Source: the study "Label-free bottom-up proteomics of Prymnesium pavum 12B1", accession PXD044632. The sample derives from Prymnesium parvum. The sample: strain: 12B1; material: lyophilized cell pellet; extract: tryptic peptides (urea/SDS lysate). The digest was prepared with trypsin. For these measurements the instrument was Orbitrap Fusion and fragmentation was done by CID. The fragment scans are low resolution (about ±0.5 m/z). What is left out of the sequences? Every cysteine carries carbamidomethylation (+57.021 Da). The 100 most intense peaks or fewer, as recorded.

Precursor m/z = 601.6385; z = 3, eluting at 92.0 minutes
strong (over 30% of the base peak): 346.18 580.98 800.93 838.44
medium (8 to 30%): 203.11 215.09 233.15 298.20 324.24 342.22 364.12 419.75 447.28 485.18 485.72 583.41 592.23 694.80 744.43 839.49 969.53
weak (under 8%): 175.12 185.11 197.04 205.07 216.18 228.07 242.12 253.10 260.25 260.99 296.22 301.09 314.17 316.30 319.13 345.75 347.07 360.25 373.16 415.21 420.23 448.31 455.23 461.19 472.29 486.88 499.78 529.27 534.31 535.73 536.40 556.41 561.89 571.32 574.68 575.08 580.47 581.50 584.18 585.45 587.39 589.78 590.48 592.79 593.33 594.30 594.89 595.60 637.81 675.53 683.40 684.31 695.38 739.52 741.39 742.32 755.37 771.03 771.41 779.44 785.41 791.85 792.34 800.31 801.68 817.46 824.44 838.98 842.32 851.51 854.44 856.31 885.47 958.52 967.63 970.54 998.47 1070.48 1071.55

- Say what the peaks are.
  y6 (684.31), y7 +S (771.41), y9 +LN (998.47), y9²⁺ (499.78), y11²⁺ +YI (637.81), y12²⁺ +N (694.80), y13²⁺ +V (744.43), y14²⁺ +L (800.93), y15²⁺ +T (851.51), b2 +TT (203.11), b3 +L (316.30), b4 +V (415.21), y4-NH3 (455.23), y11-H2O³⁺ (419.75), b2-H2O (185.11), b3-H2O (298.20), a2 (175.12)

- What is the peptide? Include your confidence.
  TTLVNYILNSPDHGMK
Certainty: 99%

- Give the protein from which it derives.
  CobW C-terminal domain-containing protein (AB1Y20_000960, A0AB34KC63), residues 116 to 131.

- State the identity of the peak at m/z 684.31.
  m/z: 684.31 | Ion: y6 | Description: the last 6 residues (PDHGMK), charge 1+